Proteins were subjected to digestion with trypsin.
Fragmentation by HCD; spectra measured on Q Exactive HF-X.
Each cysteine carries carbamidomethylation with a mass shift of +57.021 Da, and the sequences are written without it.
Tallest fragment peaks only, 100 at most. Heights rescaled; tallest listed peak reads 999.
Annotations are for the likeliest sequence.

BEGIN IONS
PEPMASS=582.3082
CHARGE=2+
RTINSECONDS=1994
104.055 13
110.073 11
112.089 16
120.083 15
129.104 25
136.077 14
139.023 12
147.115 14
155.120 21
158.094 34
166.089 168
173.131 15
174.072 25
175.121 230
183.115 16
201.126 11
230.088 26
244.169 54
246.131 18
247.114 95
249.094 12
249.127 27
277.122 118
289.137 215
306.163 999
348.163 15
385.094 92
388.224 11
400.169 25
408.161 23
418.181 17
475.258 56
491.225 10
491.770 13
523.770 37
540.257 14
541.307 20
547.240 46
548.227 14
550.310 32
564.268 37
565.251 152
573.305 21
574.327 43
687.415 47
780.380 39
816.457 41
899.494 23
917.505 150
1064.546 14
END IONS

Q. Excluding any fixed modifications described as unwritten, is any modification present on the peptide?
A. Yes, the peptide carries oxidation on M2.

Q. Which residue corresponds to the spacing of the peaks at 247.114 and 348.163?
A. Taking the difference yields 101.049, in agreement with threonine (T), residue mass 101.048.

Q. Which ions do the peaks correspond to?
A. 104.055 [imm M] | 129.104 [y1-18] | 147.115 [y1] | 183.115 [b2-64] | 244.169 [y2] | 247.114 [b2] | 348.163 [b3] | 388.224 [y4] | 475.258 [y5] | 523.770 [y10-18^2] | 550.310 [prec-64^2] | 573.305 [prec-18^2] | 574.327 [y6] | 687.415 [y7] | 816.457 [y8] | 899.494 [y9-18] | 917.505 [y9] | 1064.546 [y10]

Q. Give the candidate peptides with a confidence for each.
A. VM[+15.9949]TELVSGSPK
Estimated confidence: very high, 99%

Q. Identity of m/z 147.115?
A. The m/z 147.115 peak is y1, meaning the last residue (K), charge 1+.

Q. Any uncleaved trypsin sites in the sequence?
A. No site was missed.